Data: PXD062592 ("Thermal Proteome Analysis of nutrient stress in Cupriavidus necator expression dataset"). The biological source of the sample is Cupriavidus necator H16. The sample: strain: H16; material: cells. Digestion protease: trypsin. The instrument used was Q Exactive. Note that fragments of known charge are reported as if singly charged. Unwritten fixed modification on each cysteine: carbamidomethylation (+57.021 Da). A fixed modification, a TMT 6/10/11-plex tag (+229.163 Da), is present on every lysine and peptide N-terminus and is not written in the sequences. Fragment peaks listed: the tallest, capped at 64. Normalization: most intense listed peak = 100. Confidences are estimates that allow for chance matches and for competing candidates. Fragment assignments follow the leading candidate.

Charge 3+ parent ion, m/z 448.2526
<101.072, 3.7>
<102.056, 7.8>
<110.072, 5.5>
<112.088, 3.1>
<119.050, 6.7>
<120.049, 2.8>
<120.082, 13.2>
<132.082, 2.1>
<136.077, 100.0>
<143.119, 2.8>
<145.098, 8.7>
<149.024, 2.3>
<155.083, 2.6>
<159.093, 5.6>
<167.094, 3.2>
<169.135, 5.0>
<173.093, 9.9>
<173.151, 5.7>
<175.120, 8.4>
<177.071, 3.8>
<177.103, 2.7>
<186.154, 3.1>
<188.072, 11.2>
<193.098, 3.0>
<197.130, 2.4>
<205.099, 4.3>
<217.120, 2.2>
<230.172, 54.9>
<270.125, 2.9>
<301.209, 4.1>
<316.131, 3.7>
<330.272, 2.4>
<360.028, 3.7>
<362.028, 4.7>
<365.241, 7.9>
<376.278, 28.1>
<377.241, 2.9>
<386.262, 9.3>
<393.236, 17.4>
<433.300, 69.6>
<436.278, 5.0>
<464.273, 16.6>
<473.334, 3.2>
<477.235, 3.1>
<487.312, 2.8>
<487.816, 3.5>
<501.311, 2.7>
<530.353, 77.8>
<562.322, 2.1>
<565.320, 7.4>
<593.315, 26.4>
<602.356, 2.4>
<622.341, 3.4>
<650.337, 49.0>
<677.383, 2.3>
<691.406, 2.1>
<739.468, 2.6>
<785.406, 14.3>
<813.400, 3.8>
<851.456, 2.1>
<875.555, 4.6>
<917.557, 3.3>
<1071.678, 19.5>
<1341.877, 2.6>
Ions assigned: 376.278 -> y1 +K, 433.300 -> y2 +G, 530.353 -> y3 +P, 393.236 -> b1 +Y, 464.273 -> b2 +A, 593.315 -> b3 +E, 650.337 -> b4 +G, 813.400 -> b5 +Y, 365.241 -> a1, 436.278 -> a2, 565.320 -> a3, 622.341 -> a4, 785.406 -> a5, 155.083 -> internal-PG, 102.056 -> immonium E, 136.077 -> immonium Y, 230.172 -> whole tag
Assignment: YAEGYPGK [99%]
PTMs: only the fixed ones
Precursor error: +1.9 ppm
Bonds covered: 7 of 7
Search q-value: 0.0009